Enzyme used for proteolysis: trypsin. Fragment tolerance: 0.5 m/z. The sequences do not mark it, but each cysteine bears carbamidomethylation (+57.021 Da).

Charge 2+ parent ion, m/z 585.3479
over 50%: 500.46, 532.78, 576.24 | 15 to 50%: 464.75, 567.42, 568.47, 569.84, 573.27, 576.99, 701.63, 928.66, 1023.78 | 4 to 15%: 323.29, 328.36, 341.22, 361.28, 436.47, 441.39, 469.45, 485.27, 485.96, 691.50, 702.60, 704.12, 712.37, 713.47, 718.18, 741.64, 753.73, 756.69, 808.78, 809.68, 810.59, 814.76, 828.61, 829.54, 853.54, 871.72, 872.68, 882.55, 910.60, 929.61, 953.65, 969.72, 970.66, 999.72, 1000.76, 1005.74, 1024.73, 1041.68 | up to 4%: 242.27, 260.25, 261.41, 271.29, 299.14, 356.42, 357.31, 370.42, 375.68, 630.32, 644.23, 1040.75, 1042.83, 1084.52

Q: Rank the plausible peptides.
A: AVAGGIKPDTIK (high, 99%)

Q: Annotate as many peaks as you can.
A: [(242.27, "b3"), (260.25, "y2"), (271.29, "a4"), (328.36, "a5"), (356.42, "b5"), (361.28, "y3"), (436.47, "y8^2+"), (469.45, "b6"), (500.46, "y10^2+"), (576.24, "prec-H2O^2+"), (701.63, "y6"), (702.60, "y6 M+1"), (809.68, "b9"), (810.59, "b9 M+1"), (814.76, "y7"), (871.72, "y8"), (872.68, "y8 M+1"), (910.60, "b10"), (928.66, "y9"), (929.61, "y9 M+1"), (999.72, "y10"), (1000.76, "y10 M+1"), (1005.74, "b11-H2O"), (1023.78, "b11"), (1024.73, "b11 M+1")]